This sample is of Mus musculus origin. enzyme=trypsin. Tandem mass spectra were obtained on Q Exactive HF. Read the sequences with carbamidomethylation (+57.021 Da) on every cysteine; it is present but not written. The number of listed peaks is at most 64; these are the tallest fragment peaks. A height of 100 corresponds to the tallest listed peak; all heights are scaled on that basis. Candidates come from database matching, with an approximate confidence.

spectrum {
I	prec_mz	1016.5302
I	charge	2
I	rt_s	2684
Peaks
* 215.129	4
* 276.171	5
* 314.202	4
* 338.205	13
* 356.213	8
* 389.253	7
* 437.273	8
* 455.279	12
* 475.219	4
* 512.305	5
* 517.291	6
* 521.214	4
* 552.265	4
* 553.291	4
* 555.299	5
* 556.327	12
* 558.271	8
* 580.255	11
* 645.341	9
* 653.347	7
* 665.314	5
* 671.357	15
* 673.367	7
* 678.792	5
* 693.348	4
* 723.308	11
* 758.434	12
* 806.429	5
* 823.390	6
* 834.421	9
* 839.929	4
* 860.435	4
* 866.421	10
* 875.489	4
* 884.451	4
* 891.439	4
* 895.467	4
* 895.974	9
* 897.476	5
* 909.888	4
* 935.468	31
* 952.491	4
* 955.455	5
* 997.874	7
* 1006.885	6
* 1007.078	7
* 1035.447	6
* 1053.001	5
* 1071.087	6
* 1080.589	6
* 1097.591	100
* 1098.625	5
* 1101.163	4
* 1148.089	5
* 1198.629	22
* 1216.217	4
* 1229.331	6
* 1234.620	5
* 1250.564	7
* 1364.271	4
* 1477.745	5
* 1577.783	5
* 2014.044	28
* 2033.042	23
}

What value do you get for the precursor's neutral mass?
The value is 2031.046 Da, the product of (m/z − 1.00728) and 2.

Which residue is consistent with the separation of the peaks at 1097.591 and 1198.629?
The separation is 101.038, consistent with threonine (T) at residue mass 101.048.

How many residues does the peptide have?
17 residues long.

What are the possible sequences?
EIIVTDYTPQNLQELQK
Estimated probability: 99%

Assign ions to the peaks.
338.205  b3-18
356.213  b3
437.273  b4-18
455.279  b4
517.291  y4
556.327  b5
645.341  y5
653.347  b6-18
671.357  b6
758.434  y6
834.421  b7
895.467  y15^2
935.468  b8
1080.589  y9-17
1097.591  y9
1198.629  y10
1577.783  y13